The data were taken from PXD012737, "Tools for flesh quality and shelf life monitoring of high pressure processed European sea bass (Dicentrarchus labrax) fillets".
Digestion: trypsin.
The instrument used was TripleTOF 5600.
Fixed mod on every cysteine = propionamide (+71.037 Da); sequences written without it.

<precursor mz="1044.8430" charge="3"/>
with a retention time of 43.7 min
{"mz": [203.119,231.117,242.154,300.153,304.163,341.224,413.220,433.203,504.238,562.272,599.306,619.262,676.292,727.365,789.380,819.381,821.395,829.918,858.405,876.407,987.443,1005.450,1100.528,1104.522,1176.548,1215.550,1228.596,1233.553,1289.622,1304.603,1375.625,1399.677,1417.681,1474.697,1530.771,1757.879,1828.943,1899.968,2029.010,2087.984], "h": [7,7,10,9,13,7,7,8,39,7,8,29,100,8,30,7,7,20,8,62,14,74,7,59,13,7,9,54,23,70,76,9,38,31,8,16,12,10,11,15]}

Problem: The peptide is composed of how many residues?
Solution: Residue count: 28.

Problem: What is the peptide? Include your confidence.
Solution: MVSLMQEKNDLQLQVAAEVESLGDAEER (prob. 99%)

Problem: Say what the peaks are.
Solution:
y6: 676.292
y13: 1375.625
y9: 1005.450
y12: 1304.603
y8: 876.407
y10: 1104.522
y11: 1233.553
y4: 504.238
b12: 1417.681
y14: 1474.697
y7: 789.380
y5: 619.262
b11: 1289.622
b14^2+: 829.918
b15: 1757.879
y9-H2O: 987.443
y2: 304.163
b10: 1176.548
b16: 1828.943
b18: 2029.010
b17: 1899.968
b12-H2O: 1399.677
y3: 433.203
b13: 1530.771
y8-H2O: 858.405
y11-H2O: 1215.550
b4-H2O: 413.220
b7: 819.381
b2: 231.117
b14-NH3^2+: 821.395
b5: 562.272
a2: 203.119

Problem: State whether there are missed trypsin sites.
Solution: missed=1; after K8.

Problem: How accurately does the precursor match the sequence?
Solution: theoretical_mz=1044.8444; error=-1.4 ppm.

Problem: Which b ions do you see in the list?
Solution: b2, b5, b7, b10, b11, b12, b13, b14, b15, b16, b17 and b18.

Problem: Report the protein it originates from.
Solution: Myosin heavy chain, fast skeletal muscle (A0A8P4GDF1), residues 860 to 887 (shared; other genes: 14).